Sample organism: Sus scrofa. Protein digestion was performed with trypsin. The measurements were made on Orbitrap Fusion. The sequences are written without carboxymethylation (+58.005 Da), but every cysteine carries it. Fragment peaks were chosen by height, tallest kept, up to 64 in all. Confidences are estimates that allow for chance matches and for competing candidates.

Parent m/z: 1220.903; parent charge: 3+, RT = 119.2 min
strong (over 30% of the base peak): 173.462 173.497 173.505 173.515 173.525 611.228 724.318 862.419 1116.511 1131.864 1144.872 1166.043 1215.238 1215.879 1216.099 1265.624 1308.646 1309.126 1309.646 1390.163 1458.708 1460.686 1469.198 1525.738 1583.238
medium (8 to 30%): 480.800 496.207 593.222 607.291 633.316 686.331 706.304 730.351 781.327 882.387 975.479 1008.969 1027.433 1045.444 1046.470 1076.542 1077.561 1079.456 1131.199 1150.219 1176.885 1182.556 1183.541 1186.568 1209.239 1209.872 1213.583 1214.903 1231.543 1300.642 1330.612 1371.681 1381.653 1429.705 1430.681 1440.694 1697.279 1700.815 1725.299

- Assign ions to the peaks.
  - y(5)+, 633.32
- y(7)+, 862.42
- y(9)+, 1076.54
- y(10)+, 1213.58
- y(11)+, 1300.64
- y(12)+, 1371.68
- y(12)++, 686.33
- y(13)+, 1458.71
- y(15)+, 1700.82
- y(20)++, 1116.51
- y(21)++, 1166.04
- y(24)++, 1308.65
- y(25)++, 1390.16
- y(26)++, 1440.69
- y(27)++, 1469.20
- y(28)++, 1525.74
- y(29)++, 1583.24
- y(31)+++, 1131.20
- y(33)+++, 1182.56
- b(5)+, 496.21
- b(6)+, 611.23
- b(7)+, 724.32
- b(8)+, 781.33
- b(9)+, 882.39
- b(10)+, 1045.44
- b(12)+, 1231.54
- b(13)+, 1330.61
- b(14)+, 1429.71
- y(25)-NH3++, 1381.65
- y(27)-NH3++, 1460.69
- b(6)-H2O+, 593.22
- b(7)-H2O+, 706.30
- b(10)-H2O+, 1027.43
- precursor-H2O+++, 1214.90
- precursor-NH3+++, 1215.24

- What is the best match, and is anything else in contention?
  DPGPEDLGTYSVVVTDADEEISASHTLTQEELDK
Reliability: very strong, 99%